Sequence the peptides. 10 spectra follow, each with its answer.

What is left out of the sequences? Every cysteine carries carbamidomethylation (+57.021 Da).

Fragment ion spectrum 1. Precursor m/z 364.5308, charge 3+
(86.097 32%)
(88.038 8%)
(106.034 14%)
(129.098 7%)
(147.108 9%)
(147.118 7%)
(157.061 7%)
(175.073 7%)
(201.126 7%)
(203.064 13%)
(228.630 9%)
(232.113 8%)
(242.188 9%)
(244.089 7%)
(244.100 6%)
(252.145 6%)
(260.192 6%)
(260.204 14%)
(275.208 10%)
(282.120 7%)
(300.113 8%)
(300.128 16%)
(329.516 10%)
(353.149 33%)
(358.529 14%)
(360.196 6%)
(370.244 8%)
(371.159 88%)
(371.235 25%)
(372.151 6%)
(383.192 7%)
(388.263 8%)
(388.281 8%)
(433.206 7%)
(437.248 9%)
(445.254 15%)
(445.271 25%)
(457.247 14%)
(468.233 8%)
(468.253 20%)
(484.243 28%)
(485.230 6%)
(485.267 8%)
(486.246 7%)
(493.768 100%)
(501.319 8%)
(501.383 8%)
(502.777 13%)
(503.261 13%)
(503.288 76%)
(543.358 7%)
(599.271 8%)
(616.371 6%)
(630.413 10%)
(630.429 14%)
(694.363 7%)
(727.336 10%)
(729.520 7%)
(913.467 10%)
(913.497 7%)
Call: SDCVEILKK - highly likely, 90%
Explained intensity: 26%
Precursor neutral mass: 1090.571 Da
Order not shown by the fragments: C3-V4
Interpreted peaks:
- 275.21: y2
- 501.38: y4
- 630.41: y5
- 445.27: y7(2+)
- 502.78: y8(2+)
- 203.06: b2
- 493.77: y8-H2O(2+)
- 175.07: a2
- 358.53: parent-H2O(3+)
- 86.10: imm(L/I)

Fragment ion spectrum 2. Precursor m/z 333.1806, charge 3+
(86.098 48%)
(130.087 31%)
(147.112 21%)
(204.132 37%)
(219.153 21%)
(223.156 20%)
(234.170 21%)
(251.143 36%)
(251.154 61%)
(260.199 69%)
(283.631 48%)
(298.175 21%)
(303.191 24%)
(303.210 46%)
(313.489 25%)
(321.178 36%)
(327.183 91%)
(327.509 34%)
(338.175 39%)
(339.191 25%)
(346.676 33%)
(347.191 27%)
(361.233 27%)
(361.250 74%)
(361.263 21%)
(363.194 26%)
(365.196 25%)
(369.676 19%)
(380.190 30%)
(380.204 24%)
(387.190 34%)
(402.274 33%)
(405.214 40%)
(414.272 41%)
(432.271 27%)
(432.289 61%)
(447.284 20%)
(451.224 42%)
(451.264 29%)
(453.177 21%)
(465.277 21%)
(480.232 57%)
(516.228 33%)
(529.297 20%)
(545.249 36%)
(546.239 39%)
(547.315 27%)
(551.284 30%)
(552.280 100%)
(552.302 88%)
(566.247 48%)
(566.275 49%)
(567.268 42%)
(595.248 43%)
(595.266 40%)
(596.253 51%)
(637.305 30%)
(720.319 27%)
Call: LHEADATLK - highly likely, 90%
Explained intensity: 41%
Precursor neutral mass: 996.520 Da
Order not shown by the fragments: L1-H2
Interpreted peaks:
- 147.11: y1
- 260.20: y2
- 361.25: y3
- 432.29: y4
- 547.32: y5
- 251.15: b2
- 380.19: b3
- 451.22: b4
- 566.25: b5
- 283.63: b5(2+)
- 637.31: b6
- 369.68: b7(2+)
- 130.09: y1-NH3
- 414.27: y4-H2O
- 529.30: y5-H2O
- 365.20: y7-H2O(2+)
- 720.32: b7-H2O
- 223.16: a2
- 327.18: parent-H2O(3+)
- 327.51: parent-NH3(3+)
- 453.18: internal HEAD
- 86.10: imm(L/I)

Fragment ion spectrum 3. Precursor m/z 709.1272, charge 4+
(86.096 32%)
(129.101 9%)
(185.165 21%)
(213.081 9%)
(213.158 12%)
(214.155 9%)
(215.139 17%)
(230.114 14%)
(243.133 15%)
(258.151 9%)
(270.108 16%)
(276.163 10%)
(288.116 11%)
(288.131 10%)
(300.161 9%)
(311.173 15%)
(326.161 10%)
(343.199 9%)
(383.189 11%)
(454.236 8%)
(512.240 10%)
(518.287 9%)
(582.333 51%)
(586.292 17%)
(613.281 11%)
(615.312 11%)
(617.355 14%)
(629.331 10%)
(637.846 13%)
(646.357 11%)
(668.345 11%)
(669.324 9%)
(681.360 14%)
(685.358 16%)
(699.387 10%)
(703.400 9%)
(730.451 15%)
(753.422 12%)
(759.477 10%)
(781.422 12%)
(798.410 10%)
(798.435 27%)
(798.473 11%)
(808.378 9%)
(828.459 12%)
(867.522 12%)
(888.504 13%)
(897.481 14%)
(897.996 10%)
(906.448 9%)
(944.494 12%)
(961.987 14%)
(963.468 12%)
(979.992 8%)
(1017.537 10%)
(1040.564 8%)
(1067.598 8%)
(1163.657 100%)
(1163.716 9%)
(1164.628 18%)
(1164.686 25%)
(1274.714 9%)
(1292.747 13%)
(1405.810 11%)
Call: VLGETANILETGETLEPAGAHLVLEEK - highly likely, 90%
Explained intensity: 44%
Precursor neutral mass: 2832.480 Da
Order not shown by the fragments: V1-L2, G3-N7, T11-T14, L15-E16, P17-H21, L24-E25, E26-K27
Interpreted peaks:
- 276.16: y2
- 518.29: y4
- 617.36: y5
- 730.45: y6
- 1163.66: y11
- 582.33: y11(2+)
- 1405.81: y13
- 703.40: y13(2+)
- 897.48: y17(2+)
- 961.99: y18(2+)
- 213.16: b2
- 685.36: b7
- 798.44: b8
- 1040.56: b10
- 258.15: y2-H2O
- 637.85: y12-H2O(2+)
- 781.42: b8-NH3
- 185.17: a2
- 86.10: imm(L/I)

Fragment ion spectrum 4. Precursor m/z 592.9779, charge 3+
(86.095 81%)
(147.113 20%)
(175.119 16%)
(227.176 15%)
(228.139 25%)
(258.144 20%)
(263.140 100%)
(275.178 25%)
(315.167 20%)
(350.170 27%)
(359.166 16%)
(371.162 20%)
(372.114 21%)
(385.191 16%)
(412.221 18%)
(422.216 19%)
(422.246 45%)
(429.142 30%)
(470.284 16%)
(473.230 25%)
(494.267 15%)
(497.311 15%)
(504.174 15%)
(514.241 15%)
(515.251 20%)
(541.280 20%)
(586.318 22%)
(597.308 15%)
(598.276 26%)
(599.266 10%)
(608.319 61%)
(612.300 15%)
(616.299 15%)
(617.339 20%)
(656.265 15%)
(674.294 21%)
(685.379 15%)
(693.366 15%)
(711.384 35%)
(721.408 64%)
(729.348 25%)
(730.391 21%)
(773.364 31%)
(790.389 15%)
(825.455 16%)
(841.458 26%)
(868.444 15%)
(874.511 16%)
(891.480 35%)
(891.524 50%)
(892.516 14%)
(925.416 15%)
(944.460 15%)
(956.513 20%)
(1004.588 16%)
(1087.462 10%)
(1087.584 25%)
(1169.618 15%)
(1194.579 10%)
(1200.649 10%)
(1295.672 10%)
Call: EEMGIGGVLGLLWFQK - highly likely, 90%
Explained intensity: 36%
Precursor neutral mass: 1775.912 Da
Order not shown by the fragments: E1-G7, G10-L11
Interpreted peaks:
- 147.11: y1
- 275.18: y2
- 422.25: y3
- 608.32: y4
- 721.41: y5
- 891.52: y7
- 1004.59: y8
- 674.29: b7
- 773.36: b8
- 1169.62: b12
- 258.14: y2-NH3
- 429.14: b4-H2O
- 599.27: b6-H2O
- 656.27: b7-H2O
- 868.44: b9-H2O
- 86.10: imm(L/I)

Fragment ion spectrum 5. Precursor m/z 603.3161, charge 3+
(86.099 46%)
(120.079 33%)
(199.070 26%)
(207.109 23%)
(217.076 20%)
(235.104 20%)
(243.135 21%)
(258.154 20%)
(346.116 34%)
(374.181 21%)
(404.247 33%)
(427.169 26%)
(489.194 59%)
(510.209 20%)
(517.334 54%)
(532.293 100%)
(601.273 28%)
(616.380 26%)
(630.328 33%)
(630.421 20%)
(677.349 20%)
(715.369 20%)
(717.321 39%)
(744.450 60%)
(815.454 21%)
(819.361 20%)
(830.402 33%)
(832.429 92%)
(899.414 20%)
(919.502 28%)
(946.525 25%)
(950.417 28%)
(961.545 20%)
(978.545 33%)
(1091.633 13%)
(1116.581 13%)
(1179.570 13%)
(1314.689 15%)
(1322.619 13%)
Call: IDPFEDLSFNLLAVSK - highly likely, 90%
Explained intensity: 39%
Precursor neutral mass: 1806.926 Da
Order not shown by the fragments: I1-D6, S8-F9, A13-K16
Interpreted peaks:
- 404.25: y4
- 517.33: y5
- 630.42: y6
- 744.45: y7
- 978.55: y9
- 1091.63: y10
- 717.32: b6
- 830.40: b7
- 961.55: y9-NH3
- 899.41: b8-H2O
- 489.19: internal DPFE
- 86.10: imm(L/I)
- 120.08: imm(F)

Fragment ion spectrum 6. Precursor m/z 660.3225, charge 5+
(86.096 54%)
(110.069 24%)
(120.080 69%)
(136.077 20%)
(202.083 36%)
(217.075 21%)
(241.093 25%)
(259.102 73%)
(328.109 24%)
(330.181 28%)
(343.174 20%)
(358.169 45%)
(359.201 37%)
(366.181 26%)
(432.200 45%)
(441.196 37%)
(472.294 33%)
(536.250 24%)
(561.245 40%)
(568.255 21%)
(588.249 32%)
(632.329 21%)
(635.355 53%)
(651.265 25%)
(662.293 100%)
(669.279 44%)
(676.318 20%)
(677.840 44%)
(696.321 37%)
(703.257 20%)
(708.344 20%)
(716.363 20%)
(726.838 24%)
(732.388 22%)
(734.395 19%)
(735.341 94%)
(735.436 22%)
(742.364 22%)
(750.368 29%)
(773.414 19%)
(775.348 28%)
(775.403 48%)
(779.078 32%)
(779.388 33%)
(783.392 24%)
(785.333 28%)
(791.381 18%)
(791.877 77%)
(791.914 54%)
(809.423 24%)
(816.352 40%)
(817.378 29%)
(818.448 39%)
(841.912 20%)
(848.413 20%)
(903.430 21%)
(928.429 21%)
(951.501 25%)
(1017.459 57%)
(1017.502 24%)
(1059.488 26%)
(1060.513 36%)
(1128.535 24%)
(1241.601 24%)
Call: NSGVPDDIFKLDDLSVLDLSHNQLTECPR - highly likely, 90%
Explained intensity: 43%
Precursor neutral mass: 3296.576 Da
Order not shown by the fragments: N1-S2, P5-K10, L11-V16, L19-H21, Q23-L24, C27-R29
Interpreted peaks:
- 432.20: y3
- 561.25: y4
- 662.29: y5
- 903.43: y7
- 1017.46: y8
- 677.84: y11(2+)
- 735.34: y12(2+)
- 791.88: y13(2+)
- 742.36: y19(3+)
- 202.08: b2
- 259.10: b3
- 358.17: b4
- 726.84: y12-NH3(2+)
- 1241.60: y21-H2O(2+)
- 241.09: b3-H2O
- 441.20: internal PDDI
- 716.36: internal PDDIFK
- 86.10: imm(L/I)
- 110.07: imm(H)
- 120.08: imm(F)

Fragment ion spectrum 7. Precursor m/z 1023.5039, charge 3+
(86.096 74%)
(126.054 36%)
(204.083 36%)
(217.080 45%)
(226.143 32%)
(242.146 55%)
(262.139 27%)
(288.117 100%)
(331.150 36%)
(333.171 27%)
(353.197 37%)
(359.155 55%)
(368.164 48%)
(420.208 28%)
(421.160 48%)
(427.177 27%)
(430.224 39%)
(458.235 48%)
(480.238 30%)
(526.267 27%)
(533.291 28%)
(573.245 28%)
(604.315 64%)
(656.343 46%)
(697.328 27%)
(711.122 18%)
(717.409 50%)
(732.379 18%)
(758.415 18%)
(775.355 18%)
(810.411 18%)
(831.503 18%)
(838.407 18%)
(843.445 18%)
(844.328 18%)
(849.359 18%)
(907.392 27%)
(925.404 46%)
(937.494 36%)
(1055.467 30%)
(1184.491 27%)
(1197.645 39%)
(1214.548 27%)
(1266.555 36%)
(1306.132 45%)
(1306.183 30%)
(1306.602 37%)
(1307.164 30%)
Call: SEAAVPPWVDTNDEETIQQQILALSADK - highly likely, 90%
Explained intensity: 33%
Precursor neutral mass: 3067.490 Da
Order not shown by the fragments: S1-E2, P6-W8, V9-I21, L22-A23, D27-K28
Interpreted peaks:
- 262.14: y2
- 333.17: y3
- 420.21: y4
- 533.29: y5
- 717.41: y7
- 1306.13: y23(2+)
- 217.08: b2
- 288.12: b3
- 359.16: b4
- 838.41: b8
- 1197.65: y11-NH3
- 810.41: a8
- 86.10: imm(L/I)

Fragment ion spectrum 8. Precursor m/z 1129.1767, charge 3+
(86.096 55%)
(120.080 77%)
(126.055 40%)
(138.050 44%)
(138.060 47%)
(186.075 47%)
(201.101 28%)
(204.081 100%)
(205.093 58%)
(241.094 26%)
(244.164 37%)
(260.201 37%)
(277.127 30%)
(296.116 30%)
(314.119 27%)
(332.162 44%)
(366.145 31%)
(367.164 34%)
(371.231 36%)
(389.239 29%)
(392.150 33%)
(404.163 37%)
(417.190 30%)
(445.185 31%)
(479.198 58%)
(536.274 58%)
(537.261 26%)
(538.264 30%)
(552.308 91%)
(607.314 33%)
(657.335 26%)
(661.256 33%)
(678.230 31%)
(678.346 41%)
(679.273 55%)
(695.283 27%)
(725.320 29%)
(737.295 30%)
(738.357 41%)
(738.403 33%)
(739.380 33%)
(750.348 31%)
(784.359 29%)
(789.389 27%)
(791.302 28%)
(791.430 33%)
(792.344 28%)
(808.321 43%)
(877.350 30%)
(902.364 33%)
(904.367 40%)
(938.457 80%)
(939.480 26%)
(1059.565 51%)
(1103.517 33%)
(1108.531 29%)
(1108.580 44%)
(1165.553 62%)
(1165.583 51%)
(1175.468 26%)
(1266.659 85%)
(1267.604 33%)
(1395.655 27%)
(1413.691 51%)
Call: INGCYEALSGGATTEGFEDFTGGIAEWYELK - highly likely, 90%
Explained intensity: 31%
Precursor neutral mass: 3384.508 Da
Order not shown by the fragments: I1-C4, Y5-E6, L8-D19, G23-I24, A25-W27, L30-K31
Interpreted peaks:
- 260.20: y2
- 389.24: y3
- 552.31: y4
- 938.46: y7
- 1108.58: y9
- 1165.58: y10
- 1266.66: y11
- 1413.69: y12
- 445.19: b4
- 737.30: b6
- 808.32: b7
- 371.23: y3-H2O
- 791.30: b7-NH3
- 417.19: a4
- 86.10: imm(L/I)
- 120.08: imm(F)

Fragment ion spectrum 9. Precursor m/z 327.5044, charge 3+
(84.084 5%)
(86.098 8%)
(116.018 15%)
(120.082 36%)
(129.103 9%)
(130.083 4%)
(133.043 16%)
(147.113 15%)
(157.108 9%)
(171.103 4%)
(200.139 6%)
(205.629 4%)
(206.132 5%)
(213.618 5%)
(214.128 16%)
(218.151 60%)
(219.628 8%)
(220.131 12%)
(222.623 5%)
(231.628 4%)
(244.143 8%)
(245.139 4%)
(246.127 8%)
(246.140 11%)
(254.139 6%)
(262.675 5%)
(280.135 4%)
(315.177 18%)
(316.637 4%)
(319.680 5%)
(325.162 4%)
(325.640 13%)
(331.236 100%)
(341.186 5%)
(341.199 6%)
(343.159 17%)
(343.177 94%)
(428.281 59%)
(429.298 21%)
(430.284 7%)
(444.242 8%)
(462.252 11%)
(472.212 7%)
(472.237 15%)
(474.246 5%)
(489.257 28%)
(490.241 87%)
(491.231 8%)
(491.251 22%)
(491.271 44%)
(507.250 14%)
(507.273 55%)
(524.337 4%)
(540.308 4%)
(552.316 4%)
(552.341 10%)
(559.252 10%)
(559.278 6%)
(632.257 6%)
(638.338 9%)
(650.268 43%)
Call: RGEFCIAK - almost certain, 99%
Explained intensity: 60%
Precursor neutral mass: 979.491 Da
Order not shown by the fragments: R1-G2
Interpreted peaks:
- 147.11: y1
- 218.15: y2
- 331.24: y3
- 491.27: y4
- 246.14: y4(2+)
- 638.34: y5
- 214.13: b2
- 343.18: b3
- 490.24: b4
- 650.27: b5
- 325.64: b5(2+)
- 129.10: y1-H2O
- 200.14: y2-H2O
- 474.25: y4-NH3
- 325.16: b3-H2O
- 472.24: b4-H2O
- 632.26: b5-H2O
- 316.64: b5-H2O(2+)
- 315.18: a3
- 462.25: a4
- 86.10: imm(L/I)
- 120.08: imm(F)
- 133.04: imm(C(cam))

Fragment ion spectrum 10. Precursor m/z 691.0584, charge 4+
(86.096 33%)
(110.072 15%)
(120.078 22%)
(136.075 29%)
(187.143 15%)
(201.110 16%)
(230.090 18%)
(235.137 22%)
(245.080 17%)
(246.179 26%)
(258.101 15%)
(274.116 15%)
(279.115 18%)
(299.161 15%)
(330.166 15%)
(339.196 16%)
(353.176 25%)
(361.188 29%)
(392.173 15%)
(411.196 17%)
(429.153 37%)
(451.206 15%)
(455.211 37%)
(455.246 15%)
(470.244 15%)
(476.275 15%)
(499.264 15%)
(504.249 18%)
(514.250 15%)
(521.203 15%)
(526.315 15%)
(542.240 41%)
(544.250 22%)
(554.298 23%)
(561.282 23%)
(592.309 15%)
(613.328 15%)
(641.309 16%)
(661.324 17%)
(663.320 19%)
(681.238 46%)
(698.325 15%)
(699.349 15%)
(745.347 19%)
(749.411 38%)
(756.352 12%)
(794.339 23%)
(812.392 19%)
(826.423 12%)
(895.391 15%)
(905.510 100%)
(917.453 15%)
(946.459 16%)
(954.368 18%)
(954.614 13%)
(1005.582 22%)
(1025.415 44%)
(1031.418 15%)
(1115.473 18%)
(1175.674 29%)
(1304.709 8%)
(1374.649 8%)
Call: TLWAHCWCPLLQGIACLCCDAR - highly likely, 90%
Explained intensity: 19%
Precursor neutral mass: 2760.204 Da
Order not shown by the fragments: T1-C8, P9-L10, L11-G13, L17-C19, D20-R22
Interpreted peaks:
- 361.19: y3
- 794.34: y6
- 954.37: y7
- 1025.42: y8
- 1115.47: b8
- 663.32: b10(2+)
- 812.39: b13(2+)
- 895.39: y15-NH3(2+)
- 187.14: a2
- 86.10: imm(L/I)
- 110.07: imm(H)

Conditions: The sample was sourced from Homo sapiens. Digestion protease: trypsin. The instrument was TripleTOF 5600.